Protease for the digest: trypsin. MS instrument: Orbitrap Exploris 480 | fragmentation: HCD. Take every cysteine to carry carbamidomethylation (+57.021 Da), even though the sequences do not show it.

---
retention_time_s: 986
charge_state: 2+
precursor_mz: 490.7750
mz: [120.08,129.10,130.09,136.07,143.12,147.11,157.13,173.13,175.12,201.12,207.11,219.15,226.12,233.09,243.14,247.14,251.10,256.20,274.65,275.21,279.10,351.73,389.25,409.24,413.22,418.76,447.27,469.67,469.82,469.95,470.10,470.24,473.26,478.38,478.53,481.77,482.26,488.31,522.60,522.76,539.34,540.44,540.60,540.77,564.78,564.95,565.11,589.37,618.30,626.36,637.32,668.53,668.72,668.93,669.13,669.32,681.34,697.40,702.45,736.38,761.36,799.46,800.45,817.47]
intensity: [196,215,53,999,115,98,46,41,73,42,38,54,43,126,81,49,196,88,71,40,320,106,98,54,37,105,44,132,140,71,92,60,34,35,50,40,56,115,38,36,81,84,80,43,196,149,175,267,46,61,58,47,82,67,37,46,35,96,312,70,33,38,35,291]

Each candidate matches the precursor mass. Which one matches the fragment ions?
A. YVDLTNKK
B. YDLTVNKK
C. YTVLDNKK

YDLTVNKK, labeled B. Count of matched b and y ions: 5 for A, 10 for B and 5 for C.

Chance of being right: 0.99
Fragment matches: 129.10 = y1-H2O, 130.09 = y1-NH3, 136.07 = immonium Y, 147.11 = y1, 173.13 = internal-TV-CO, 201.12 = internal-TV, 243.14 = internal-NK, 251.10 = a2, 275.21 = y2, 279.10 = b2, 351.73 = y6²⁺, 389.25 = y3, 409.24 = y7²⁺, 481.77 = precursor-H2O²⁺, 482.26 = precursor-NH3²⁺, 488.31 = y4, 589.37 = y5, 702.45 = y6, 799.46 = y7-H2O, 800.45 = y7-NH3, 817.47 = y7